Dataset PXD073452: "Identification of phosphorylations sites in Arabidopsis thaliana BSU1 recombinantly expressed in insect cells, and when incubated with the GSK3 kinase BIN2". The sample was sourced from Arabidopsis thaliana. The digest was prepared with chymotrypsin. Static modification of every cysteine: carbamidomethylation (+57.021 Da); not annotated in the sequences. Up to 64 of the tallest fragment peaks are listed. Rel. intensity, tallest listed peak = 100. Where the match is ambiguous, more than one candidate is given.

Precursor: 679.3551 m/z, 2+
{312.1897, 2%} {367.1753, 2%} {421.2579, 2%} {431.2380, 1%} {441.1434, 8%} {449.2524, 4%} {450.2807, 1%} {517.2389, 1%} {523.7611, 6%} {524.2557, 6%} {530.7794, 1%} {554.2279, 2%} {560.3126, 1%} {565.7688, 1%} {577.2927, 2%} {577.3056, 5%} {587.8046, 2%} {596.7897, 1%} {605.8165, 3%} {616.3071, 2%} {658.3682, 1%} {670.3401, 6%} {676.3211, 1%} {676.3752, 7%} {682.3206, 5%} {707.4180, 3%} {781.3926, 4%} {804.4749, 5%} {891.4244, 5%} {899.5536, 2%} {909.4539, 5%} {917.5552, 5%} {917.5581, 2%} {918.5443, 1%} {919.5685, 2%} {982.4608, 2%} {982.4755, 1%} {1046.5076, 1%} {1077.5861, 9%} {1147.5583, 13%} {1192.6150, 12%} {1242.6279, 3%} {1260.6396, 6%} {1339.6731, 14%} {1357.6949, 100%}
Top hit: PLTHQVKICDF (prob. 0.50) / PLTHQVKLCDF (prob. 0.50)
Measured neutral mass: 1356.696 Da
Annotation for the first candidate:
{312.1897, 2%}[b3+] {367.1753, 2%}[internal-THQ] {421.2579, 2%}[a4+] {431.2380, 1%}[b4-H2O+] {441.1434, 8%}[y3+] {449.2524, 4%}[b4+] {450.2807, 1%}[b8-H2O++] {517.2389, 1%}[n/a] {523.7611, 6%}[y8++] {524.2557, 6%}[n/a] {530.7794, 1%}[b9-NH3++] {554.2279, 2%}[y4+] {560.3126, 1%}[n/a] {565.7688, 1%}[y9-NH3++] {577.2927, 2%}[n/a] {577.3056, 5%}[b5+] {587.8046, 2%}[b10-H2O++] {596.7897, 1%}[n/a] {605.8165, 3%}[n/a] {616.3071, 2%}[n/a] {658.3682, 1%}[b6-H2O+] {670.3401, 6%}[parent-H2O++] {676.3211, 1%}[n/a] {676.3752, 7%}[b6+] {682.3206, 5%}[y5+] {707.4180, 3%}[n/a] {781.3926, 4%}[y6+] {804.4749, 5%}[b7+] {891.4244, 5%}[n/a] {899.5536, 2%}[b8-H2O+] {909.4539, 5%}[y7+] {917.5552, 5%}[n/a] {917.5581, 2%}[b8+] {918.5443, 1%}[n/a] {919.5685, 2%}[n/a] {982.4608, 2%}[n/a] {982.4755, 1%}[n/a] {1046.5076, 1%}[y8+] {1077.5861, 9%}[b9+] {1147.5583, 13%}[y9+] {1192.6150, 12%}[b10+] {1242.6279, 3%}[y10-H2O+] {1260.6396, 6%}[y10+] {1339.6731, 14%}[n/a] {1357.6949, 100%}[parent+]